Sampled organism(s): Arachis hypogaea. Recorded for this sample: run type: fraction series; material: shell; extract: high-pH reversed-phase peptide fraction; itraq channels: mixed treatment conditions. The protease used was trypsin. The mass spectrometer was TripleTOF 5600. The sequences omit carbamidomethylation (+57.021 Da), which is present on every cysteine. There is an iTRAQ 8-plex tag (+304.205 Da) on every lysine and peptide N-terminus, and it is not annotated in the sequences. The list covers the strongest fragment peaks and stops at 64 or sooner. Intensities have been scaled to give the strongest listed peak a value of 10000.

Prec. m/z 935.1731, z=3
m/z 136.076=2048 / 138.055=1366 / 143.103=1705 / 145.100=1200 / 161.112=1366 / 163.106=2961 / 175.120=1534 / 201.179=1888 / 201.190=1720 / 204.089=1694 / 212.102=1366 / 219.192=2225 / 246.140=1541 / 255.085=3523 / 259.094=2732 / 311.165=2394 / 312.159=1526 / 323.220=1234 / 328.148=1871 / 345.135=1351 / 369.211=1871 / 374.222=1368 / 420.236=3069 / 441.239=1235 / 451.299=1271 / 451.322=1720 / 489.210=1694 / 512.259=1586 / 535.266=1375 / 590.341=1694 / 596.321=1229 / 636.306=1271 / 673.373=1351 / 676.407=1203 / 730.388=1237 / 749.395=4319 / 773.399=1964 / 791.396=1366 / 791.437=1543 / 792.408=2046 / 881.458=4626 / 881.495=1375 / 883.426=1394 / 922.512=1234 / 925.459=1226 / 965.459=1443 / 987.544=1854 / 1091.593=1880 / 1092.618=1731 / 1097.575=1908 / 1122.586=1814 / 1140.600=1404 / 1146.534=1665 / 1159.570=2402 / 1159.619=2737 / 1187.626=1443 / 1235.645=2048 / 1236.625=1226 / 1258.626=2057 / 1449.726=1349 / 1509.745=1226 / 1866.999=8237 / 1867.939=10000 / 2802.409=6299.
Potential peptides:
  DGLSNPVGDVPNVGSPLPGGGPPFPR, probability 90%
Modified residues: only the fixed ones; Chemical formula: C118[13C]7H195N34[15N]O38; Precursor mass error: +13.1 ppm; Intensity explained: 19%; Bond coverage: 9 of 25; Measured neutral mass: 2802.497 Da; Stretches of unproven order: G2-L3, S4-V7, G8-D9, P11-V13, G14-S15, P16-L17, P18-P25
Ion assignments: y1 (175.120), b1 (420.236), y9(2+) (441.239), b3 (590.341), y5-NH3 (596.321), y16(2+) (773.399), y9 (881.458), b7 (987.544), y11 (1091.593), b9 (1159.570), y13 (1235.645), b10 (1258.626)